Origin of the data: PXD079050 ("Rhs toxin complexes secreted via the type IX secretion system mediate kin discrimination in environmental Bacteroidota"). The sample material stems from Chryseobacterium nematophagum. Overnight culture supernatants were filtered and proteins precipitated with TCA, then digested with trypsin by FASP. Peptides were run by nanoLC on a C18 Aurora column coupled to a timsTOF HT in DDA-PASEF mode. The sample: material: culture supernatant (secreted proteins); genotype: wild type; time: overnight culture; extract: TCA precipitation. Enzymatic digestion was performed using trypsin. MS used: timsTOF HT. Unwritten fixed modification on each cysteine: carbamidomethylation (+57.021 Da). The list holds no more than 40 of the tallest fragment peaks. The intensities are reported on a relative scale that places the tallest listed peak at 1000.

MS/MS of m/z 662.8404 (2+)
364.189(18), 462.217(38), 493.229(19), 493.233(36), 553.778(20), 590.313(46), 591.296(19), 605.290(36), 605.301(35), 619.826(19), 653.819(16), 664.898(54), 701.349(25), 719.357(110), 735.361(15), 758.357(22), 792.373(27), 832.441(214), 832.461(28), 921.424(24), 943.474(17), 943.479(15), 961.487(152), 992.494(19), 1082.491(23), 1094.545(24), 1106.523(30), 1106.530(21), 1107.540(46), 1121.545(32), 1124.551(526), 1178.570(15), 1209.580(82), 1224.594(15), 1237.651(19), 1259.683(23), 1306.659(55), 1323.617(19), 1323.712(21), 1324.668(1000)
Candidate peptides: {"SIYELEKEEGK": "99%"}
Mods: none; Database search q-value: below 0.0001; Residues whose order the peaks leave open: none
Labelled peaks: 462.217: y4, 590.313: y5, 719.357: y6, 832.441: y7, 961.487: y8, 1124.551: y9, 1237.651: y10, 364.189: b3, 493.229: b4, 735.361: b6, 992.494: b8, 1121.545: b9, 1178.570: b10, 701.349: y6-H2O, 943.474: y8-H2O, 1106.530: y9-H2O, 1107.540: y9-NH3, 553.778: y9-H2O²⁺, 653.819: prec-H2O²⁺, 1324.668: prec